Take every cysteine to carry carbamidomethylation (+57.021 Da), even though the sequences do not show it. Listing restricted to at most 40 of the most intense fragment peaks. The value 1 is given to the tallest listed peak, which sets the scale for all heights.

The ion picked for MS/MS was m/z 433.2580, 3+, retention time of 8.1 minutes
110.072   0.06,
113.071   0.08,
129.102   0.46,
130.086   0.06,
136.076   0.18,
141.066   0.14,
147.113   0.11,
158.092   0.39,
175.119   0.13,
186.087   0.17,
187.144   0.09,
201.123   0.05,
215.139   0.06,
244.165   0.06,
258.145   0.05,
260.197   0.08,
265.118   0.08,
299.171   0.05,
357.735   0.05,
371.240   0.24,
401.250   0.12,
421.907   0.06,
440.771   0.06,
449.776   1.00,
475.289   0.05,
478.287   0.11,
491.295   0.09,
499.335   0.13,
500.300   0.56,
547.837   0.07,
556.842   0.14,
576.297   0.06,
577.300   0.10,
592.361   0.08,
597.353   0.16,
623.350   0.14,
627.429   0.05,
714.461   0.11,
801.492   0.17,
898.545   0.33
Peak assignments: 449.776 = y8^2+, 500.300 = y9^2+, 158.092 = a2, 898.545 = y8, 371.240 = y3, 186.087 = b2, 801.492 = y7, 556.842 = y10^2+, 499.335 = y4, 175.119 = y1, 401.250 = y7^2+, 714.461 = y6, 491.295 = y9-H2O^2+, 187.144 = int. LT-CO, 592.361 = y11^2+, 547.837 = y10-H2O^2+, 440.771 = y8-H2O^2+, 215.139 = int. LT, 357.735 = y6^2+, 299.171 = b3, 627.429 = y5
Candidate: NALTPSSKKPVR (confident, 99%)
Modified residues: none
Molecular formula: C56H100N18O17
Monoisotopic mass: 1296.7514 Da
Precursor mass error: +0.6 ppm
Intensity explained: 66%
Bonds covered: 10 of 11
Organism: Homo sapiens

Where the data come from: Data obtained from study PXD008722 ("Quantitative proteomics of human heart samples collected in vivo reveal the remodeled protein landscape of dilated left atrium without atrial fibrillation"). Species: Homo sapiens. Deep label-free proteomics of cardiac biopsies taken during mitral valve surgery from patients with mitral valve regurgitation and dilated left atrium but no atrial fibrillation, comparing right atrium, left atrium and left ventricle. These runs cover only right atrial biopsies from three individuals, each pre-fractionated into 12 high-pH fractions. The sample: material: right atrium biopsy; clinical group: mitral valve regurgitation; fraction: 8. For digestion, trypsin was used. Precursors were fragmented using HCD; instrument: Q Exactive.